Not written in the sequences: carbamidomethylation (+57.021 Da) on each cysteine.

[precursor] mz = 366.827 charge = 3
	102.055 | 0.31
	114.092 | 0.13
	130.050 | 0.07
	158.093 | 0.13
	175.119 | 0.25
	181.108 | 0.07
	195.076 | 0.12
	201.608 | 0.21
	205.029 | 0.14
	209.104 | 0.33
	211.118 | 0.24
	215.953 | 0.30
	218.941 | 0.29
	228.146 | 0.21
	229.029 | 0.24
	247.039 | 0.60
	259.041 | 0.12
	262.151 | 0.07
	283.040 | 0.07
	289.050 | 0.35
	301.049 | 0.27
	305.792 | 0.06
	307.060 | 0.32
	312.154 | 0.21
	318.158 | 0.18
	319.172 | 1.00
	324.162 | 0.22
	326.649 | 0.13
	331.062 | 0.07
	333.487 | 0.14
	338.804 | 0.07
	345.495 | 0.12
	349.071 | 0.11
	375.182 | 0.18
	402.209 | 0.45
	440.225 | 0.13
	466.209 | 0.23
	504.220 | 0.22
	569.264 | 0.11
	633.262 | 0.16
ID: ARM[Oxidation]EEM[Oxidation]GSR, probability 99%
Calculated mass: 1097.4594 Da | Share of listed intensity explained: 44% | Cleavages seen: 7 of 8 | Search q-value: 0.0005 | Species: Homo sapiens | Order not shown by the fragments: A1-R2
What each peak is: y3 at 319.172, y4-CH4SO at 402.209, E immonium at 102.055, y1 at 175.119, b2-NH3 at 211.118, y4 at 466.209, b4 at 504.220, b2 at 228.146, b3 at 375.182, b5 at 633.262, y1-NH3 at 158.093, b4-CH4SO at 440.225, precursor-CH4SO+++ at 345.495, b5-CH4SO at 569.264, y2 at 262.151

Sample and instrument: The sample analysed here came from Homo sapiens. Sample conditions: material: HDL from plasma; clinical group: hemodialysis, non-diabetic. Digestion of the proteins employed trypsin. Data acquired on Q Exactive.